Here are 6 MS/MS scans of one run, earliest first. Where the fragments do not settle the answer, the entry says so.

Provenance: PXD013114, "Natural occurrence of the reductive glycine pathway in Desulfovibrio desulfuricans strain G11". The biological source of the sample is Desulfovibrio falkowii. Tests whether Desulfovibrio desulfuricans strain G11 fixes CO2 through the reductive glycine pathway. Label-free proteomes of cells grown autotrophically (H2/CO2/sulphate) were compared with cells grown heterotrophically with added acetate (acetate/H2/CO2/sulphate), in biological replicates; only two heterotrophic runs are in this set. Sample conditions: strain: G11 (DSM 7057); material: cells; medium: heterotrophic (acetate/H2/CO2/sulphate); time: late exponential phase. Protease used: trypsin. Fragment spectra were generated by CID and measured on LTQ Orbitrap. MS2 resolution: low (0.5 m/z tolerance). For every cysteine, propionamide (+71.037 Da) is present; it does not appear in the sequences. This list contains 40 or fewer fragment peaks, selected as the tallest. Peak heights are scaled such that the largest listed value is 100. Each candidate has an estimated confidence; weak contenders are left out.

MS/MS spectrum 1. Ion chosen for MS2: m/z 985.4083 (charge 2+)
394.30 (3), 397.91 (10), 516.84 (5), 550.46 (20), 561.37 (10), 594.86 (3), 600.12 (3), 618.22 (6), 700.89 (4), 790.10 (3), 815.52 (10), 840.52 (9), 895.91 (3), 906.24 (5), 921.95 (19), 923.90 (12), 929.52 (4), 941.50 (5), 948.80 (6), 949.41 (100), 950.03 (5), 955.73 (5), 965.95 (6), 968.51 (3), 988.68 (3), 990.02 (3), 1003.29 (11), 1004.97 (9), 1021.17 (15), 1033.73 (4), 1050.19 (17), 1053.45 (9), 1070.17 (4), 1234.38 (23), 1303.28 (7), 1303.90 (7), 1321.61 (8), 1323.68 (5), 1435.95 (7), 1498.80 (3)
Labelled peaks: y4 550.46, y7 949.41, y8 1050.19, y10 1234.38, y11 1321.61, b10 1021.17, y8-H2O++ 516.84, b8-H2O 815.52, b10-H2O 1003.29
First choice: GCTTTNSPSTPCQNCSR (0.90)
Calculated mass: 1968.8088 Da | Observed mass: 1968.802 Da

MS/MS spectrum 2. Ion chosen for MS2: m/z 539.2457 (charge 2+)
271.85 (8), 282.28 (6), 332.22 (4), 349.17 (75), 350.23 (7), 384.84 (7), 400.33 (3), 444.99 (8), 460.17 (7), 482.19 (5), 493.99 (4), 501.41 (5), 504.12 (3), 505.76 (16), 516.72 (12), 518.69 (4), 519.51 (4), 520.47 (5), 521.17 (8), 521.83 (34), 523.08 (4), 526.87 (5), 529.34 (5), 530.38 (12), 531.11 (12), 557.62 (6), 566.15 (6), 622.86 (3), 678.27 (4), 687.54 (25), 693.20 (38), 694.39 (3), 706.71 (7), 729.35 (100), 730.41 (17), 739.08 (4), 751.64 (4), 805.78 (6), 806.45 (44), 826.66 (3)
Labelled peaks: y3 349.17, y5 521.17, b8 729.35, y3-NH3 332.22, y5-NH3 504.12, precursor-H2O++ 530.38, precursor-NH3++ 531.11, y3 isotope 350.23, b8 isotope 730.41
First choice: GTAVNNDGSDK (0.55); anything else (0.45)
Observed mass: 1076.477 Da

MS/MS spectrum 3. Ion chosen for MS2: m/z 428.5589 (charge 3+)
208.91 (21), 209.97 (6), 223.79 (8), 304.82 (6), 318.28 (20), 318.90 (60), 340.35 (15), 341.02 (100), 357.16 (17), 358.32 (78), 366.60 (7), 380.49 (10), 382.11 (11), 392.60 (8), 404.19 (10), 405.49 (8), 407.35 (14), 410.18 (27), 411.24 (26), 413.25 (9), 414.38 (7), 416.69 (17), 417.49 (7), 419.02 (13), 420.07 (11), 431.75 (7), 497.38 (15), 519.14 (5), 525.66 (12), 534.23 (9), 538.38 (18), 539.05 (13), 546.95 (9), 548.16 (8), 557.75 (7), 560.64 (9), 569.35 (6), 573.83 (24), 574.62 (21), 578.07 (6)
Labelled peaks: y12++ 538.38, y13++ 573.83, b7++ 318.28, b9++ 382.11, b11++ 497.38, b13++ 569.35, b4-H2O or y4-H2O 404.19
First choice: HAGRGGVGAVMGSK (0.99)
Calculated mass: 1282.6564 Da | Protein's organism: Desulfovibrio falkowii | Observed mass: 1282.655 Da

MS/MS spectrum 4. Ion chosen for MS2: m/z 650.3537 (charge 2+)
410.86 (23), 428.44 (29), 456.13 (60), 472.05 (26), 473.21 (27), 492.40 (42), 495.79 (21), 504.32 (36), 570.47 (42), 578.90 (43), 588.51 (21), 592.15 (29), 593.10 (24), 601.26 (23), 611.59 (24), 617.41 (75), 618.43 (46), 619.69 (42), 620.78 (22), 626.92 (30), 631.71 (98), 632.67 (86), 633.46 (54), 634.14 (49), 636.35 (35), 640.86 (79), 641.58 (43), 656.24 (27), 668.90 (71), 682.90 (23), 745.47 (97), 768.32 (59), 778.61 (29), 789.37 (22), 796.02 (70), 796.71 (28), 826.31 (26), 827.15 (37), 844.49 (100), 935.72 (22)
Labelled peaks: y5 504.32, y6 617.41, y7 745.47, y8 844.49, precursor-H2O++ 641.58
First choice: VGEGIVQIGNTGR (0.90)
Calculated mass: 1298.6943 Da | Protein's organism: Desulfovibrio falkowii | Observed mass: 1298.693 Da

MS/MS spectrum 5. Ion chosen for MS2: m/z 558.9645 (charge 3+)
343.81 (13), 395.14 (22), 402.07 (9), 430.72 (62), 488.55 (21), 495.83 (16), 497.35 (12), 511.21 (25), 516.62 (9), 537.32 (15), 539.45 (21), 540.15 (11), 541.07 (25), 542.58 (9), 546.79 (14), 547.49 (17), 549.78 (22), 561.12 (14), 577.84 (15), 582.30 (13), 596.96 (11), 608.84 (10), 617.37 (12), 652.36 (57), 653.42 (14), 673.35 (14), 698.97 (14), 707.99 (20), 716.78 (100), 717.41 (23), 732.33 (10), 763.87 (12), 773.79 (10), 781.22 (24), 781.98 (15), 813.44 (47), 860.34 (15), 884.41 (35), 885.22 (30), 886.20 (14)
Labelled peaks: y12++ 652.36, y13++ 716.78, b7 813.44
First choice: IEEALKEEGISSELK (0.90)
Calculated mass: 1673.8723 Da | Protein's organism: Desulfovibrio falkowii | Observed mass: 1673.872 Da

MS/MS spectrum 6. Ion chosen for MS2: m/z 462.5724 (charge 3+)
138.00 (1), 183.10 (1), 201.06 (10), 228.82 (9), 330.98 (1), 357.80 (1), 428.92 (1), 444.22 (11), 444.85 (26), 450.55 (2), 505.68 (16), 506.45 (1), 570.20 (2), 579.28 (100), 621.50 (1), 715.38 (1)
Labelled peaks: y7 715.38, y10++ 505.68, y11++ 579.28, b2 228.82, a2 201.06
First choice: DLFSAHGDPISVK (0.90)
Calculated mass: 1384.6987 Da | Protein's organism: Desulfovibrio falkowii | Observed mass: 1384.695 Da